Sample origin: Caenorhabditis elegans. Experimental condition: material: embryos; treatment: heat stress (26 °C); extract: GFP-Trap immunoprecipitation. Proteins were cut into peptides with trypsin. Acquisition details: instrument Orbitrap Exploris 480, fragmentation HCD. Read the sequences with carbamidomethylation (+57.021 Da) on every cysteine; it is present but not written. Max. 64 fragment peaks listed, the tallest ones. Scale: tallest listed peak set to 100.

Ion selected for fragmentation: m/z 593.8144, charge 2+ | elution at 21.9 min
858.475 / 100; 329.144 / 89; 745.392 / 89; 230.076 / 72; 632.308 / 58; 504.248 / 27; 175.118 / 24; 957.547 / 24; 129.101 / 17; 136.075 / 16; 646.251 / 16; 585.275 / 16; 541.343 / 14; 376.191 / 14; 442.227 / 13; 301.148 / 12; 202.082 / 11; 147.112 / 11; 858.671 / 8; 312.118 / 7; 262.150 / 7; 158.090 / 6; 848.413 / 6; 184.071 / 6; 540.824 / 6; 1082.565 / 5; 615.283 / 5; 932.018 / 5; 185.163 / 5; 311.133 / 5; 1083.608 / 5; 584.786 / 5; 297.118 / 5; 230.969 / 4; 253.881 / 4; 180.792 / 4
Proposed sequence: NDVLLQQGGSR
Match confidence: high
PTMs: none; Explained intensity: 78%; Backbone bonds with an ion: 8 of 10; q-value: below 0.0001; Protein match: Nuclear pore complex protein 15 (npp-15, P34343); Organism: Caenorhabditis elegans; Order not shown by the fragments: N1-D2
What each peak is:
  175.118 y1 +R
  262.150 y2 +S
  376.191 y4 +GG
  504.248 y5 +Q
  632.308 y6 +Q
  745.392 y7 +L
  858.475 y8 +L
  957.547 y9 +V
  230.076 b2 +ND
  329.144 b3 +V
  442.227 b4 +L
  158.090 y1-NH3
  615.283 y6-NH3
  311.133 b3-H2O
  312.118 b3-NH3
  202.082 a2
  301.148 a3